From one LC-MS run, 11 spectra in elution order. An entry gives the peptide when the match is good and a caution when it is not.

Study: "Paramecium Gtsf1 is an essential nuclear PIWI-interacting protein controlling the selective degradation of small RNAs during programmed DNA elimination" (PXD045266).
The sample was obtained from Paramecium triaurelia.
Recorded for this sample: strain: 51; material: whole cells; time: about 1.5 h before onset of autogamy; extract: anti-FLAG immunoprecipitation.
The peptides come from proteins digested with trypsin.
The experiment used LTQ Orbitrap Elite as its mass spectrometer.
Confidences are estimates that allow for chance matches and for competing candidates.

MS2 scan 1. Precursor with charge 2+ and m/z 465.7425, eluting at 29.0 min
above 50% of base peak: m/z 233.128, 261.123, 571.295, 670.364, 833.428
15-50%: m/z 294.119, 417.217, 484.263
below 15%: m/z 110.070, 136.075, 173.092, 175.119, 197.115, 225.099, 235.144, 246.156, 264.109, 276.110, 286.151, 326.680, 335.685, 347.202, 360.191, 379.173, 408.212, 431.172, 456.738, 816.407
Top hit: PYVSHTAR
Reliability: confident
Chemical formula: C41H63N13O12 | Matched intensity: 88% | Bond coverage: 7 of 7 | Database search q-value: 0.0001 | Neutral mass: 929.470 Da
Peak annotations: {"175.119": "y1", "246.156": "y2", "347.202": "y3", "484.263": "y4", "571.295": "y5", "286.151": "y5²⁺", "670.364": "y6", "335.685": "y6²⁺", "833.428": "y7", "417.217": "y7²⁺", "261.123": "b2", "360.191": "b3", "326.680": "y6-H2O²⁺", "816.407": "y7-NH3", "408.212": "y7-H2O²⁺", "233.128": "a2", "456.738": "parent-H2O²⁺", "173.092": "internal TA", "225.099": "internal SH", "110.070": "imm. H", "136.075": "imm. Y"}

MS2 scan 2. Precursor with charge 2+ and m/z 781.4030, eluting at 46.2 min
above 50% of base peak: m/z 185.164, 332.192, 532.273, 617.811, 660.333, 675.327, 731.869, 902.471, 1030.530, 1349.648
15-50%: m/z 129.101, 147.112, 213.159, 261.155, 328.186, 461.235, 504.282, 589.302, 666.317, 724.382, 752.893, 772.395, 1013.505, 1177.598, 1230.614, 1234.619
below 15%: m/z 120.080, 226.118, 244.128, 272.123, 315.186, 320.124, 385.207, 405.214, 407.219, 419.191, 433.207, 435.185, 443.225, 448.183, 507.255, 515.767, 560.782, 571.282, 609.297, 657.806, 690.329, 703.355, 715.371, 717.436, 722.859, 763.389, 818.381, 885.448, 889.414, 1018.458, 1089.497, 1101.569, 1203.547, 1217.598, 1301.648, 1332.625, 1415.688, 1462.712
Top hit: unidentified
Neutral mass: 1560.791 Da

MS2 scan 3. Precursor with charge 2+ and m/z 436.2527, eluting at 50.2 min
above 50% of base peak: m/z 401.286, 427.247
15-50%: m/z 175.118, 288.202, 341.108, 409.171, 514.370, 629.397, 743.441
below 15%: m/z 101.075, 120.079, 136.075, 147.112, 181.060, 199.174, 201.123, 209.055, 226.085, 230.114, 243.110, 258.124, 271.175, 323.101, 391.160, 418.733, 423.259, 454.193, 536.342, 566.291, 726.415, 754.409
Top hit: QNDILLR
Reliability: confident
Chemical formula: C37H66N12O12 | Matched intensity: 78% | Bond coverage: 6 of 6 | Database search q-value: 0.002 | Neutral mass: 870.491 Da
Peak annotations: {"175.118": "y1", "288.202": "y2", "401.286": "y3", "514.370": "y4", "629.397": "y5", "743.441": "y6", "243.110": "b2", "271.175": "y2-NH3", "726.415": "y6-NH3", "226.085": "b2-NH3", "341.108": "b3-NH3", "454.193": "b4-NH3", "566.291": "b5-H2O", "427.247": "parent-H2O²⁺"}

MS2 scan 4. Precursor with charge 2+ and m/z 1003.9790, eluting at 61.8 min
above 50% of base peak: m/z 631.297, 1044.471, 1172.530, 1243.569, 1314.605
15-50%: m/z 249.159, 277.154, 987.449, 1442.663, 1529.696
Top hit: VYTQAGAAAGAGPQMPNMNR selected as M+2
Reliability: probable
Chemical formula: C83H133N27O27S2 | Matched intensity: 86% | Bond coverage: 7 of 19 | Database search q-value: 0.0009 | Neutral mass: 2005.943 Da (M+2 peak)
Peak annotations: {"631.297": "y5", "987.449": "y8", "1044.471": "y9", "1172.530": "y11", "1243.569": "y12", "1314.605": "y13", "1442.663": "y15"}

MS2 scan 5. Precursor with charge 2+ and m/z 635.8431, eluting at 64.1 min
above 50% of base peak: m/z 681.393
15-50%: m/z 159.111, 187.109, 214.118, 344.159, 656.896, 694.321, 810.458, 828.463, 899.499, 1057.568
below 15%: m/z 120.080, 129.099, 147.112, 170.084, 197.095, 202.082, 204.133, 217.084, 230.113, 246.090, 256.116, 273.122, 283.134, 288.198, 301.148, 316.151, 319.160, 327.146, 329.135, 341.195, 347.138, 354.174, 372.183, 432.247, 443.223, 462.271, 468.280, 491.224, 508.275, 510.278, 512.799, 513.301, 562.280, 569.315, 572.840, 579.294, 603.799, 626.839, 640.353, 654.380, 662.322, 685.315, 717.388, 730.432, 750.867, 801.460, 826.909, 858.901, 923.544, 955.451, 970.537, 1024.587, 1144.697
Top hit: NMTLGLAHGLSR selected as M+1
Reliability: likely
Neutral mass: 1269.672 Da (M+1 peak)
Peak annotations: {"569.315": "y5", "640.353": "y6", "810.458": "y8", "923.544": "y9", "462.271": "y9²⁺", "1024.587": "y10", "512.799": "y10²⁺", "246.090": "b2", "347.138": "b3", "513.301": "y10²⁺ 13C"}

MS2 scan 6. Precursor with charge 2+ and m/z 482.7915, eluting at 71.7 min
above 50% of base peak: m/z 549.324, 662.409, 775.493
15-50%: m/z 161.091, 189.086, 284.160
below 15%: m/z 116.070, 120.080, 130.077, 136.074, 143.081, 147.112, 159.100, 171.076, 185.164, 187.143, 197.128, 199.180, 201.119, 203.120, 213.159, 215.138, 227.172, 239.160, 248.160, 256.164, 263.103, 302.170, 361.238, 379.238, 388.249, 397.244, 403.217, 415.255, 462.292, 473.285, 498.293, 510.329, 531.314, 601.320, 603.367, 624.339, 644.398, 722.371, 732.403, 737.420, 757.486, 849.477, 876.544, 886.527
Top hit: STILSTLTK selected as M+1
Reliability: confident
Chemical formula: C42H78N10O15 | Matched intensity: 77% | Bond coverage: 7 of 8 | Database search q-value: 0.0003 | Neutral mass: 963.568 Da (M+1 peak)
Peak annotations: {"147.112": "y1", "248.160": "y2", "462.292": "y4", "549.324": "y5", "662.409": "y6", "775.493": "y7", "388.249": "y7²⁺", "876.544": "y8", "189.086": "b2", "302.170": "b3", "415.255": "b4", "531.314": "y5-H2O", "644.398": "y6-H2O", "757.486": "y7-H2O", "171.076": "b2-H2O", "284.160": "b3-H2O", "397.244": "b4-H2O", "161.091": "a2", "473.285": "parent-H2O²⁺", "187.143": "internal TI-CO", "197.128": "internal TI-H2O", "215.138": "internal TI", "403.217": "internal STLT"}

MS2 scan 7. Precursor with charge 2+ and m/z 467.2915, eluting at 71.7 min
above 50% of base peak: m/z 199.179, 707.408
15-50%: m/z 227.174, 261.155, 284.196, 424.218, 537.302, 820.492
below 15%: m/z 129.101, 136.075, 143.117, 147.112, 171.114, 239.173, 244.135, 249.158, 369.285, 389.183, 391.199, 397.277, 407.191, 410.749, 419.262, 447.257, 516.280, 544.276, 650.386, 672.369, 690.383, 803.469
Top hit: ILGIIYNK
Reliability: confident
Chemical formula: C45H76N10O11 | Matched intensity: 96% | Bond coverage: 7 of 7 | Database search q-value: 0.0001 | Neutral mass: 932.568 Da
Peak annotations: {"147.112": "y1", "261.155": "y2", "424.218": "y3", "537.302": "y4", "650.386": "y5", "707.408": "y6", "820.492": "y7", "410.749": "y7²⁺", "227.174": "b2", "284.196": "b3", "397.277": "b4", "129.101": "y1-H2O", "407.191": "y3-NH3", "690.383": "y6-NH3", "803.469": "y7-NH3", "199.179": "a2", "369.285": "a4", "143.117": "internal LG-CO", "171.114": "internal LG", "391.199": "internal IYN", "447.257": "internal GIIY", "136.075": "imm. Y"}

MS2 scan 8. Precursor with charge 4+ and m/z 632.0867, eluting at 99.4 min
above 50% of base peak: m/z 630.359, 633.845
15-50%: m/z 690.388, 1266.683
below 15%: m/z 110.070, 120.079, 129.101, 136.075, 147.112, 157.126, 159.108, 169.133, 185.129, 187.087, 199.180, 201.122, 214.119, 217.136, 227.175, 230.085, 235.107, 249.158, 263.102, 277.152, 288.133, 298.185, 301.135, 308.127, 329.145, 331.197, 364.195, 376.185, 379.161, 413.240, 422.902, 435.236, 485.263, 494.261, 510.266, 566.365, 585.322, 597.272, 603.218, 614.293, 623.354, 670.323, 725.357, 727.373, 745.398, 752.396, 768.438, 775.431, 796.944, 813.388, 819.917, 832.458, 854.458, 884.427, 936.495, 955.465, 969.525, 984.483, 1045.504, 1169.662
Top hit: LMANTTIADGGVLPSIHPQLYPSK selected as M+2
Reliability: confident
Chemical formula: C113H183N29O34S | Matched intensity: 49% | Bond coverage: 13 of 23 | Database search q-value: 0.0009 | Neutral mass: 2524.318 Da (M+2 peak)
Peak annotations: {"147.112": "y1", "331.197": "y3", "494.261": "y4", "832.458": "y7", "969.525": "y8", "485.263": "y8²⁺", "585.322": "y10²⁺", "1266.683": "y11", "633.845": "y11²⁺", "422.902": "y11³⁺", "690.388": "y12²⁺", "768.438": "y14²⁺", "796.944": "y15²⁺", "854.458": "y16²⁺", "745.398": "b7", "1045.504": "b11", "129.101": "y1-H2O", "614.293": "b6-H2O", "727.373": "b7-H2O", "217.136": "a2", "185.129": "internal IA", "201.122": "internal SI", "214.119": "internal GGV", "329.145": "internal DGGV", "435.236": "internal PSIH", "110.070": "imm. H", "136.075": "imm. Y"}

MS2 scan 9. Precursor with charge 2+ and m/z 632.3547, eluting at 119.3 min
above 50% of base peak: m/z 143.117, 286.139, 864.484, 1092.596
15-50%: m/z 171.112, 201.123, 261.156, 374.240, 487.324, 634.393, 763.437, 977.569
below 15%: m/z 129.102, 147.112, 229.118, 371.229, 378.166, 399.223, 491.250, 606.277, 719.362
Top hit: GLDLTEFILNK selected as M+1
Reliability: confident
Chemical formula: C58H95N13O18 | Matched intensity: 97% | Bond coverage: 9 of 10 | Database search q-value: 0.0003 | Neutral mass: 1262.695 Da (M+1 peak)
Peak annotations: {"147.112": "y1", "261.156": "y2", "374.240": "y3", "487.324": "y4", "634.393": "y5", "763.437": "y6", "864.484": "y7", "977.569": "y8", "1092.596": "y9", "171.112": "b2", "286.139": "b3", "399.223": "b4", "129.102": "y1-H2O", "143.117": "a2", "371.229": "a4", "201.123": "internal LD-CO", "229.118": "internal LD", "378.166": "internal TEF", "491.250": "internal LTEF"}

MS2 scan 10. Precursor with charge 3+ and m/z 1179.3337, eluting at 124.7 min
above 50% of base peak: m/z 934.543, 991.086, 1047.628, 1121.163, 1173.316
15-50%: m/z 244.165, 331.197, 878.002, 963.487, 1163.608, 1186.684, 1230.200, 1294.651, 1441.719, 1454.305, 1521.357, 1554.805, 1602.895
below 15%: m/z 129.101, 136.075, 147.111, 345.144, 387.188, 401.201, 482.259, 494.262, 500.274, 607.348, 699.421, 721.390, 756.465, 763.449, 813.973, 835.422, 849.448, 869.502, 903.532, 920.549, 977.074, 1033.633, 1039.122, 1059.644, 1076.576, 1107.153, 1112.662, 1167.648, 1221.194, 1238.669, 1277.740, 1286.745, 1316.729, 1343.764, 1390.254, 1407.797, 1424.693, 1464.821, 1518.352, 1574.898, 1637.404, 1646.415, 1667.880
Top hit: VSEALKKFRPQLQTQLILFMSLNQNIYSPK selected as M+1
Reliability: probable
Chemical formula: C162H264N42O44S | Matched intensity: 94% | Bond coverage: 24 of 29 | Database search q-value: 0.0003 | Neutral mass: 3534.979 Da (M+1 peak)
Peak annotations: {"147.111": "y1", "244.165": "y2", "331.197": "y3", "494.262": "y4", "607.348": "y5", "721.390": "y6", "849.448": "y7", "963.487": "y8", "1076.576": "y9", "1163.608": "y10", "1294.651": "y11", "1441.719": "y12", "1554.805": "y13", "1667.880": "y14", "1238.669": "y21²⁺", "1316.729": "y22²⁺", "1390.254": "y23²⁺", "1454.305": "y24²⁺", "1518.352": "y25²⁺", "1574.898": "y26²⁺", "387.188": "b4", "500.274": "b5", "756.465": "b7", "903.532": "b8", "1059.644": "b9", "699.421": "b12²⁺", "763.449": "b13²⁺", "813.973": "b14²⁺", "878.002": "b15²⁺", "934.543": "b16²⁺", "991.086": "b17²⁺", "1047.628": "b18²⁺", "1121.163": "b19²⁺", "1186.684": "b20²⁺", "1230.200": "b21²⁺", "1286.745": "b22²⁺", "1343.764": "b23²⁺", "1407.797": "b24²⁺", "1464.821": "b25²⁺", "1521.357": "b26²⁺", "1602.895": "b27²⁺", "1646.415": "b28²⁺", "129.101": "y1-H2O", "1424.693": "y12-NH3", "482.259": "b5-H2O", "1039.122": "b18-NH3²⁺", "1221.194": "b21-H2O²⁺", "1277.740": "b22-H2O²⁺", "1637.404": "b28-H2O²⁺", "1173.316": "parent-NH3³⁺", "136.075": "imm. Y"}

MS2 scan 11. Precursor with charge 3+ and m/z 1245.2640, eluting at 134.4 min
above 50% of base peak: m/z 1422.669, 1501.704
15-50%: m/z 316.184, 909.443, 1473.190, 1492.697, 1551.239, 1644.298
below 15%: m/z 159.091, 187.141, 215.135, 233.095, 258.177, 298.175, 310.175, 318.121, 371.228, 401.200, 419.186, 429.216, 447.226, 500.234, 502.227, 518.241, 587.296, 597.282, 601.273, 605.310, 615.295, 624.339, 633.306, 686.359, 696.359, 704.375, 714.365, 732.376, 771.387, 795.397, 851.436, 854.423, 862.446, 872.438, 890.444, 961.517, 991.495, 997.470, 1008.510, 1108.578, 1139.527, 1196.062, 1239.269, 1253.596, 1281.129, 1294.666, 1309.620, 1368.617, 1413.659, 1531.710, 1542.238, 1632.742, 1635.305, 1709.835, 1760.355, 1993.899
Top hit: TLTMWVGTPEGGILHFPTYTYEN[Deamidated]MVGGGNANLYK selected as M+1
Reliability: unlikely
Competing matches: TLTMWVGTPEGGILHFPTYTYENMVGGGNAN[Deamidated]LYK selected as M+1 - unlikely; TLTMWVGTPEGGILHFPTYTYENMVGGGN[Deamidated]ANLYK selected as M+1 - unlikely
Neutral mass: 3732.770 Da (M+1 peak)
Peak annotations (top candidate): {"310.175": "y2", "215.135": "b2", "316.184": "b3", "447.226": "b4", "633.306": "b5", "732.376": "b6", "890.444": "b8", "1413.659": "y26-NH3²⁺", "1492.697": "y28-NH3²⁺", "1542.238": "y29-NH3²⁺", "298.175": "b3-H2O", "429.216": "b4-H2O", "615.295": "b5-H2O", "714.365": "b6-H2O", "771.387": "b7-H2O", "872.438": "b8-H2O", "187.141": "a2", "605.310": "a5", "704.375": "a6", "862.446": "a8", "518.241": "internal TMWV", "159.091": "imm. W"}